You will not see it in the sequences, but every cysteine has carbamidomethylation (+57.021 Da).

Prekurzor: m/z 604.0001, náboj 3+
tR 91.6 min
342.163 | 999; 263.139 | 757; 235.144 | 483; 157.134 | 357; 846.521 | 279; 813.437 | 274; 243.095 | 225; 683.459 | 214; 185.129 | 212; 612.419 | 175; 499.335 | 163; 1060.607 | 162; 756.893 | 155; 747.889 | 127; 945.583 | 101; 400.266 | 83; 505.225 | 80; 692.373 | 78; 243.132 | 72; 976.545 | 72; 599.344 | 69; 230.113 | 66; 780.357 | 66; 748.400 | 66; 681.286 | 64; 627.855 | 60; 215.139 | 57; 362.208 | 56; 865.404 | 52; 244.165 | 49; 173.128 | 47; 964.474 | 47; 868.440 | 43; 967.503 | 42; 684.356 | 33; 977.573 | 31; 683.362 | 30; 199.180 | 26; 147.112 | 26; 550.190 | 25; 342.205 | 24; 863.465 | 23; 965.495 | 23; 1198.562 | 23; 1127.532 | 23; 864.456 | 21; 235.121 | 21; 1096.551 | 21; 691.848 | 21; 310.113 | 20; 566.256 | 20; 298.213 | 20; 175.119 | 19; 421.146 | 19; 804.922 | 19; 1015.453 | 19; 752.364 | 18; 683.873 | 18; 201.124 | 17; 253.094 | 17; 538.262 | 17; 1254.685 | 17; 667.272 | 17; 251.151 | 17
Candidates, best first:
1) ALLEEGHDVYALVRPK, confident
PTMs: none | Error: -0.0 ppm | Intensity explained: 65% | Cleavages seen: 14 of 15 | From protein: Dihydroflavonol-4-reductase (dfrA, Q6MRE5) | Species: Bdellovibrio bacteriovorus | Order taken from the database: A1-L2
Peak annotations: 147.112 (y1) | 157.134 (a2) | 185.129 (b2) | 215.139 (int LE-CO) | 235.144 (int VY-CO) | 243.132 (int LE) | 244.165 (y2) | 253.094 (int HD) | 263.139 (int VY) | 298.213 (b3) | 310.113 (int GHD) | 400.266 (y3) | 499.335 (y4) | 599.344 (y10²⁺) | 612.419 (y5) | 627.855 (y11²⁺) | 683.362 (y12-H2O²⁺) | 683.459 (y6) | 692.373 (y12²⁺) | 747.889 (y13-H2O²⁺) | 756.893 (y13²⁺) | 804.922 (y14-NH3²⁺) | 813.437 (y14²⁺) | 846.521 (y7) | 865.404 (b8) | 945.583 (y8) | 964.474 (b9) | 1060.607 (y9) | 1127.532 (b10) | 1198.562 (b11) | 1254.685 (y11)

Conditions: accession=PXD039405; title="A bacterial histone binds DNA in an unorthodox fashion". Conditions of this sample: organism: Bdellovibrio bacteriovorus; material: cells; extract: whole cell extract; method: Q Exactive, HCD, 120 min gradient. Digestion protease: trypsin. Precursors were fragmented using HCD.